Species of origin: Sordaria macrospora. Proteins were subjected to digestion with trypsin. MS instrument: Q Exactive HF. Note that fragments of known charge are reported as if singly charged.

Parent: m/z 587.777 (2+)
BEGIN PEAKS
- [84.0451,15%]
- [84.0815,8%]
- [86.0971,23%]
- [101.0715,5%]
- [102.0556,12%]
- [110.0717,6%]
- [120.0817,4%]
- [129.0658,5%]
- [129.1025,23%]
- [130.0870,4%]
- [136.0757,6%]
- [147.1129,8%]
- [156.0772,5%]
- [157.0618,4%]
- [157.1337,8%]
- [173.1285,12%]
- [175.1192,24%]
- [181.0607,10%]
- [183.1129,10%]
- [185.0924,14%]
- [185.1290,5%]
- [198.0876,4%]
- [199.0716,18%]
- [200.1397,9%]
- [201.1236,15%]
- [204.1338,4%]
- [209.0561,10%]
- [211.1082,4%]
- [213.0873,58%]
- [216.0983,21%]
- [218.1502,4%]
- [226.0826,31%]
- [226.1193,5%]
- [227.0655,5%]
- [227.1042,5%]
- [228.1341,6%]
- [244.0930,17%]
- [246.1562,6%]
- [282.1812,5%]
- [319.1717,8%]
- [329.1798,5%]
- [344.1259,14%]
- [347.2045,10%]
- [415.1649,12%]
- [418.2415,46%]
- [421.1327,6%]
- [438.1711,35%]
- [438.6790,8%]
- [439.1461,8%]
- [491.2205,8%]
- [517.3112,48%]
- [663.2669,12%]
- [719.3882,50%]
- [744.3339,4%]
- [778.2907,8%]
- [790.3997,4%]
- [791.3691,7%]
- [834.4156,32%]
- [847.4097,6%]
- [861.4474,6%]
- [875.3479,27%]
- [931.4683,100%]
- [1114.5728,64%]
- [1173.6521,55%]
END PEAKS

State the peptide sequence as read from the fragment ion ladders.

Neutral mass 1173.539 Da (precursor m/z 587.777, 2+).

y ions, from the C-terminus, starting at water plus a proton (19.018):
y1 175.1192: +156.1014 = R
y2 246.1562: +71.0370 = A
y3 347.2045: +101.0483 = T
y4 418.2415: +71.0370 = A
y5 517.3112: +99.0697 = V
y7 719.3882: +202.0770 = perhaps A + M, or D + S, or T + T (order unknown)
y8 834.4156: +115.0274 = D
y9 931.4683: +97.0527 = P
Gap from the last y ion to MH+: 243.08 = perhaps D + Q, or E + N (order unknown)

Reading, N- to C-terminus: [gap 243.08]PD[gap 202.0770]VATAR (unresolved stretches are given as masses).

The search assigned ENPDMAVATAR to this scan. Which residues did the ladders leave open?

243.08: EN, 243.086 by calculation
202.0770: MA, 202.078 by calculation
The whole peptide comes to 1173.545 Da, against 1173.539 measured.

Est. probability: 0.99
Peaks accounted for: imm. E-18 at 84.0451, a1 at 102.0556, y1 at 175.1192, PD-28 internal at 185.0924, PD internal at 213.0873, a2 at 216.0983, b2-18 at 226.0826, b2-17 at 227.0655, b2 at 244.0930, y2 at 246.1562, PDM internal at 344.1259, y3 at 347.2045, PDMA internal at 415.1649, y4 at 418.2415, b4-17 at 439.1461, y5 at 517.3112, y7 at 719.3882, y8 at 834.4156, y9 at 931.4683